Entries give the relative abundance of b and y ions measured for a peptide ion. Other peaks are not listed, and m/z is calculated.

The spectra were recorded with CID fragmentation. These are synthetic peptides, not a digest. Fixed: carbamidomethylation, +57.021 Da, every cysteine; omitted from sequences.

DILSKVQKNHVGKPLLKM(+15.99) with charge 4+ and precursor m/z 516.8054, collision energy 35
229.118/4 [b2]
309.188/2 [y5^2]
451.281/1 [y8^2]
483.284/3 [b13^3]
503.297/1 [y13^3]
545.996/3 [y14^3]
553.330/2 [b15^3]
575.006/18 [y15^3]
576.832/1 [y10^2]
612.701/100 [y16^3]
617.369/3 [y5]
633.723/4 [b17^3]
724.423/2 [b13^2]
754.443/2 [y13^2]
802.486/1 [y7]

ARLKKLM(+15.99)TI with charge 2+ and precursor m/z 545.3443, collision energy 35
429.273/71 [b7^2]
469.325/43 [b4]
479.797/100 [b8^2]
597.419/57 [b5]
621.364/29 [y5]
710.504/43 [b6]

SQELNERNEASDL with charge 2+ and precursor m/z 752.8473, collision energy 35
216.098/2 [b2]
247.129/3 [y2]
334.161/6 [y3]
345.140/6 [b3]
402.696/1 [y7^2]
405.198/5 [y4]
458.225/6 [b4]
486.231/2 [b8^2]
524.239/1 [y9^2]
534.241/3 [y5]
550.752/5 [b9^2]
572.267/5 [b5]
580.781/3 [y10^2]
586.271/13 [b10^2]
629.787/26 [b11^2]
645.302/18 [y11^2]
648.284/7 [y6]
687.300/100 [b12^2]
701.310/28 [b6]
709.331/5 [y12^2]
804.385/9 [y7]
857.411/12 [b7]
933.427/7 [y8]
971.454/10 [b8]
1047.470/16 [y9]
1100.497/22 [b9]
1160.554/9 [y10]
1171.534/33 [b10]
1258.566/5 [b11]
1289.597/13 [y11]

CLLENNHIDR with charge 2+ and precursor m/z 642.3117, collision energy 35
274.122/31 [b2]
290.146/23 [y2]
384.691/8 [y6^2]
387.206/49 [b3]
403.230/30 [y3]
441.200/3 [b7^2]
449.212/6 [y7^2]
497.742/9 [b8^2]
505.754/71 [y8^2]
516.249/15 [b4]
540.289/35 [y4]
555.256/4 [b9^2]
562.296/14 [y9^2]
630.292/21 [b5]
654.332/22 [y5]
744.334/6 [b6]
768.375/74 [y6]
881.393/20 [b7]
897.417/100 [y7]
994.477/31 [b8]
1010.501/100 [y8]
1109.504/22 [b9]

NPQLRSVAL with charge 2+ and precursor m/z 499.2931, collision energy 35
203.139/20 [y2]
212.103/4 [b2]
302.207/1 [y3]
305.177/1 [b5^2]
340.162/10 [b3]
348.693/3 [b6^2]
389.239/12 [y4]
393.745/16 [y7^2]
398.227/20 [b7^2]
433.746/76 [b8^2]
442.272/100 [y8^2]
453.246/9 [b4]
545.341/21 [y5]
609.347/5 [b5]
658.425/19 [y6]
696.379/3 [b6]
786.483/10 [y7]
795.447/35 [b7]
866.484/12 [b8]

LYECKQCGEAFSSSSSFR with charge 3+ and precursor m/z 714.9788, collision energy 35
277.155/9 [b2]
322.187/4 [y2]
347.665/3 [b5^2]
379.177/3 [y7^2]
406.197/6 [b3]
409.219/10 [y3]
452.712/10 [y8^2]
488.230/4 [y9^2]
491.710/5 [b7^2]
496.251/21 [y4]
520.220/2 [b8^2]
552.751/5 [y10^2]
566.228/10 [b4]
581.262/4 [y11^2]
583.283/32 [y5]
584.742/29 [b9^2]
620.260/62 [b10^2]
661.278/13 [y12^2]
670.315/57 [y6]
694.323/78 [b5]
725.307/2 [y13^2]
737.310/29 [b12^2]
757.348/100 [y7]
780.827/10 [b13^2]
789.354/12 [y14^2]
822.381/8 [b6]
824.343/14 [b14^2]
867.859/4 [b15^2]
869.370/31 [y15^2]
904.416/55 [y8]
911.375/7 [b16^2]
933.891/86 [y16^2]
975.453/29 [y9]
982.412/5 [b7]
984.909/3 [b17^2]
1015.423/7 [y17^2]
1039.434/3 [b8]
1104.496/3 [y10]
1161.517/3 [y11]
1168.476/7 [b9]
1239.513/8 [b10]

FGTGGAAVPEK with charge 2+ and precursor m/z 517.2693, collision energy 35
205.097/4 [b2]
276.155/1 [y2]
306.145/8 [b3]
363.166/3 [b4]
373.208/100 [y3]
415.224/9 [y9^2]
420.188/1 [b5]
472.277/14 [y4]
491.225/3 [b6]
543.314/15 [y5]
562.262/4 [b7]
614.351/8 [y6]
661.330/32 [b8]
671.372/14 [y7]
728.394/18 [y8]
829.441/11 [y9]
886.463/5 [y10]
887.426/5 [b10]

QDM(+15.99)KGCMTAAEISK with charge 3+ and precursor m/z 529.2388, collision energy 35
234.145/6 [y2]
347.229/12 [y3]
360.200/25 [y7^2]
425.721/19 [y8^2]
434.162/6 [b7^2]
476.271/62 [y4]
484.685/12 [b8^2]
520.204/38 [b9^2]
547.309/62 [y5]
555.722/12 [b10^2]
598.294/12 [y11^2]
618.346/88 [y6]
620.244/6 [b11^2]
671.812/19 [y12^2]
719.393/100 [y7]
720.302/38 [b13^2]
729.325/12 [y13^2]
850.434/31 [y8]

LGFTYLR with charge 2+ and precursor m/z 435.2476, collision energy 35
171.113/29 [b2]
175.119/23 [y1]
288.203/18 [y2]
318.181/22 [b3]
350.195/84 [y5^2]
378.706/3 [y6^2]
419.229/23 [b4]
451.266/61 [y3]
552.314/98 [y4]
582.292/7 [b5]
695.376/6 [b6]
699.382/100 [y5]
756.404/67 [y6]

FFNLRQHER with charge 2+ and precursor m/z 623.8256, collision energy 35
175.119/4 [y1]
285.143/1 [y4^2]
295.144/14 [b2]
304.162/8 [y2]
363.194/16 [y5^2]
409.187/16 [b3]
419.736/10 [y6^2]
441.220/23 [y3]
472.248/14 [b7^2]
476.757/8 [y7^2]
522.271/10 [b4]
536.770/37 [b8^2]
550.291/12 [y8^2]
569.279/43 [y4]
678.372/27 [b5]
725.380/3 [y5]
806.431/16 [b6]
838.464/2 [y6]
943.490/36 [b7]
952.507/2 [y7]
1072.532/100 [b8]
1099.576/1 [y8]

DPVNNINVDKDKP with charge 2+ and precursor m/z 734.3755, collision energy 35
244.166/2 [y2]
312.155/2 [b3]
426.198/1 [b4]
487.287/7 [y4]
521.780/2 [y9^2]
540.241/2 [b5]
578.801/3 [y10^2]
602.314/2 [y5]
612.796/3 [b11^2]
628.336/5 [y11^2]
653.325/4 [b6]
676.844/100 [b12^2]
701.383/2 [y6]
767.368/1 [b7]
815.426/3 [y7]
866.437/4 [b8]
928.510/2 [y8]
981.464/4 [b9]
1042.553/3 [y9]
1109.559/3 [b10]
1156.596/3 [y10]
1224.585/9 [b11]
1352.717/2 [y12]